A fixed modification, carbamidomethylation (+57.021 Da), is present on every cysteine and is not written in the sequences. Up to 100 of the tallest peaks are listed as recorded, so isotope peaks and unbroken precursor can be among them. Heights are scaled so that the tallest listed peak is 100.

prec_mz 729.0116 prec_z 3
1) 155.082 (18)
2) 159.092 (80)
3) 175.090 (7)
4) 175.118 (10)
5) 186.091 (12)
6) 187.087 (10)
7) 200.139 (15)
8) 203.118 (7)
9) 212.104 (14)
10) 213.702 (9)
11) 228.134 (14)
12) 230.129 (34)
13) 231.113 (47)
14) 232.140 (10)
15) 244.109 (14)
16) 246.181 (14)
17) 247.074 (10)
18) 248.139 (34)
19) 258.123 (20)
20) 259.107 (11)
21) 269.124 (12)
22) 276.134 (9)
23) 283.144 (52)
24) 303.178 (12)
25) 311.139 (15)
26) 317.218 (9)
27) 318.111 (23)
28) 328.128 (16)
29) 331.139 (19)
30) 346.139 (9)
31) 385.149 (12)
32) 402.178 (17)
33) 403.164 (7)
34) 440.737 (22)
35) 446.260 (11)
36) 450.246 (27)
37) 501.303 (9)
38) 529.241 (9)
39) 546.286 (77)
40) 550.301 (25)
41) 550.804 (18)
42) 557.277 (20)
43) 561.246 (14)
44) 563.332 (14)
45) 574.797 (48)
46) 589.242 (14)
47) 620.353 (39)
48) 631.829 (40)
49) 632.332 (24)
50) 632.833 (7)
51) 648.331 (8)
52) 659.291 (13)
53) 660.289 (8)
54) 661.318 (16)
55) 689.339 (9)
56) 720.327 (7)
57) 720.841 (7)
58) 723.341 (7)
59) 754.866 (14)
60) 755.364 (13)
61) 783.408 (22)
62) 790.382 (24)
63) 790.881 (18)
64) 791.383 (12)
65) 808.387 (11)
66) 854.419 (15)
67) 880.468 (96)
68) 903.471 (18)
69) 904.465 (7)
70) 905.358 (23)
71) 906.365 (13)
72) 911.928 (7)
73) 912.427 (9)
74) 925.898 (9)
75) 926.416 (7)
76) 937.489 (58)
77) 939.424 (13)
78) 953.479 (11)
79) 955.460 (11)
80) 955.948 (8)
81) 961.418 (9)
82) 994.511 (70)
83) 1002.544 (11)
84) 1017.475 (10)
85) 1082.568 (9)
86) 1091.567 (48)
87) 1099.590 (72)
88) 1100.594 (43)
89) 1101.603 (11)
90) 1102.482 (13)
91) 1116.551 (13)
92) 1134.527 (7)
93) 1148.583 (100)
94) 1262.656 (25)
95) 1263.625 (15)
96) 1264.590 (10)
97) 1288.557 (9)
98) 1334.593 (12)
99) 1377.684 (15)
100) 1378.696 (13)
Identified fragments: y2 +VK 246.181 | y3 +A 317.218 | y4 +E 446.260 | y7 +WRD 903.471 | y8 +V 1002.544 | y9 +P 1099.590 | y9(2+) 550.301 | y10 +Y 1262.656 | y10(2+) 631.829 | y11 +D 1377.684 | y11(2+) 689.339 | y12(2+) +M 754.866 | y13(2+) +A 790.382 | y15(2+) +GW 911.928 | y16(2+) +S 955.460 | b2 +QF 276.134 | y9-NH3 1082.568 | b2-H2O 258.123 | b2-NH3 259.107 | b3-NH3 346.139 | b4-H2O 402.178 | b4-NH3 403.164 | b5-NH3 589.242 | b6-H2O 659.291 | b8-H2O 905.358 | b15-H2O(2+) 925.898 | b16-H2O(2+) 961.418 | a2 248.139 | precursor-NH3(3+) 723.341 | internal AMD 318.111 | internal SGW 331.139 | immonium W 159.092 | y9(2+) 13C 550.804 | y10(2+) 13C 632.332 | y10(2+) 13C2 632.833 | b6-H2O 13C 660.289 | y12(2+) 13C 755.364 | y13(2+) 13C 790.881 | y13(2+) 13C2 791.383 | b8-H2O 13C 906.365 | y15(2+) 13C 912.427 | y9 13C 1100.594 | y9 13C2 1101.603 | y11 13C 1378.696
Candidate sequences: {"QFSGWAMDYPVWRDEAVK": 0.99}
Mods: none; Elemental formula: C101H141N25O28S; Protein's organism: Dreissena polymorpha; Measured neutral mass: 2184.013 Da; Residues the ladder does not order: Q1-F2, G4-W5, W12-D14, V17-K18

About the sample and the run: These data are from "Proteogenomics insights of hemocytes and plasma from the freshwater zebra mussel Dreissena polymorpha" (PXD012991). Biological source: Dreissena polymorpha. The peptides come from proteins digested with trypsin. Source instrument: Q Exactive.